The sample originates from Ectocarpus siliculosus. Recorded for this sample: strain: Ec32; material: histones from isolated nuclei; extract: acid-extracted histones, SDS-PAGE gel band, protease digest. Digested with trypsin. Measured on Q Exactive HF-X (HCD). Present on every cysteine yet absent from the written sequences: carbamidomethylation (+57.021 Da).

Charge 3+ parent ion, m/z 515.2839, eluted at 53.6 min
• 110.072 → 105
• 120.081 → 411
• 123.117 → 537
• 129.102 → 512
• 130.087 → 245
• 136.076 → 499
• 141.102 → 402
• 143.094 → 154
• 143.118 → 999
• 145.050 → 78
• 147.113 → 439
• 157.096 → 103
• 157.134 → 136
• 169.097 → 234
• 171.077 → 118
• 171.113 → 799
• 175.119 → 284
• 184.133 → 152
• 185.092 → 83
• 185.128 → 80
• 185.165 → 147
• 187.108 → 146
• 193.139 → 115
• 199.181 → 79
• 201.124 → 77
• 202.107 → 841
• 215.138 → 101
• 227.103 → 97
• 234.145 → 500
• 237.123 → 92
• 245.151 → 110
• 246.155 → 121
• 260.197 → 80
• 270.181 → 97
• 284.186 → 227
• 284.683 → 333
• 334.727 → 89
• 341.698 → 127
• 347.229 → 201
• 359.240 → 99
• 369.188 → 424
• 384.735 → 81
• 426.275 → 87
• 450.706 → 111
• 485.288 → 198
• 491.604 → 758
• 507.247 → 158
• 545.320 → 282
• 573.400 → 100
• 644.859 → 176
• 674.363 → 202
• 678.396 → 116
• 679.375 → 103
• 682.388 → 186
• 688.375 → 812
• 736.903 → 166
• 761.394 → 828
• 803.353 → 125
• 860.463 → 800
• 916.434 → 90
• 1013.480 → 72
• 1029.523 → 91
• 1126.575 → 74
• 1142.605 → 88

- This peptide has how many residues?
  Peptide length = 14 residues.

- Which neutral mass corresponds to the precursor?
  Take the m/z, subtract 1.00728, multiply what remains by 3, and you get 1542.830 Da.

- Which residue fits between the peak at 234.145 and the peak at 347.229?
  They sit 113.084 apart, and that matches leucine or isoleucine (L/I) (residue mass 113.084).

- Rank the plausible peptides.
  APSTDREVDLLLSK - very high, 99%

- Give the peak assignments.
  * 688.375 = y12++
* 491.604 = y13+++
* 129.102 = y1-H2O
* 234.145 = y2
* 147.113 = y1
* 141.102 = a2
* 130.087 = y1-NH3
* 169.097 = b2
* 347.229 = y3
* 644.859 = y11++
* 736.903 = y13++
* 679.375 = y12-H2O++
* 573.400 = y5